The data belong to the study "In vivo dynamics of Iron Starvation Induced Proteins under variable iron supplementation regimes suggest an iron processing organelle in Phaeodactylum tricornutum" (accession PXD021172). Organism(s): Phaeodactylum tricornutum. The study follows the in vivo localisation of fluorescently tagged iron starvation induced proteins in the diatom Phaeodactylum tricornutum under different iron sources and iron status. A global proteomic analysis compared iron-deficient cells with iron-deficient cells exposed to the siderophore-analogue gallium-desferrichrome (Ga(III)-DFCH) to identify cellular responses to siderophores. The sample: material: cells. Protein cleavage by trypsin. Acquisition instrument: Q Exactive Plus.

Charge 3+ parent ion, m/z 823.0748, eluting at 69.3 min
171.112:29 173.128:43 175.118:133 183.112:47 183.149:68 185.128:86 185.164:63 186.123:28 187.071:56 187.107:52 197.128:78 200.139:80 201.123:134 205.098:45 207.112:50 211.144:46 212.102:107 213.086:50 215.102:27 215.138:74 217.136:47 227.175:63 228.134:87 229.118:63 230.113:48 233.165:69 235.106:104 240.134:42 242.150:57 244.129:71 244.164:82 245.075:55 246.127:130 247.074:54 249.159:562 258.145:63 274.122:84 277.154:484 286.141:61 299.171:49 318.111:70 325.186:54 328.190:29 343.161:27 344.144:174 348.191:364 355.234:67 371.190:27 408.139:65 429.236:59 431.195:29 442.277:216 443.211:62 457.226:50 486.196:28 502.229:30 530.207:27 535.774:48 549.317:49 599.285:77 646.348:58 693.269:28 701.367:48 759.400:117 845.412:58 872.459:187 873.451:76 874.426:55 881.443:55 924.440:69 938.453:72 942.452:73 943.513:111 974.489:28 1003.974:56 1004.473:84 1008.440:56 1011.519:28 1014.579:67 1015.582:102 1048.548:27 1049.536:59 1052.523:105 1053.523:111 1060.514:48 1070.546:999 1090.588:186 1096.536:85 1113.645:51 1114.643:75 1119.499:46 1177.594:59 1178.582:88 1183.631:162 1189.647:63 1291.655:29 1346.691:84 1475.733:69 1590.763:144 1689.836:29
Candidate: IYALMDAVDEYIPTPERDVEK, probability 99%
Modifications: none
Molecular formula: C110H171N25O37S
Calculated mass: 2466.1988 Da
Mass error: +1.5 ppm
Share of listed intensity explained: 54%
Protein: Elongation factor Tu, chloroplastic (tufA, A0T0K6)
Taxon: Phaeodactylum tricornutum
Neutral mass: 2466.203 Da
Stretches of unproven order: I1-Y2, D6-A7, P13-E16, R17-V19, E20-K21
Matched peaks: 646.348 -> y5, 1070.546 -> y9, 535.774 -> y9²⁺, 1183.631 -> y10, 1346.691 -> y11, 1475.733 -> y12, 1590.763 -> y13, 1689.836 -> y14, 845.412 -> y14²⁺, 938.453 -> y16²⁺, 1003.974 -> y17²⁺, 1060.514 -> y18²⁺, 277.154 -> b2, 348.191 -> b3, 1096.536 -> b19²⁺, 258.145 -> y2-H2O, 1052.523 -> y9-H2O, 1053.523 -> y9-NH3, 249.159 -> a2, 171.112 -> internal AV, 183.149 -> internal IP-CO, 185.128 -> internal AL, 187.071 -> internal DA, 187.107 -> internal VD-CO, 201.123 -> internal VE-CO, 207.112 -> internal YA-CO, 211.144 -> internal IP, 215.102 -> internal VD, 229.118 -> internal VE, 235.106 -> internal YA, 245.075 -> internal DE, 247.074 -> internal MD, 286.141 -> internal DAV, 318.111 -> internal MDA, 344.144 -> internal VDE, 408.139 -> internal DEY, 431.195 -> internal ALMD, 1004.473 -> y17²⁺ isotope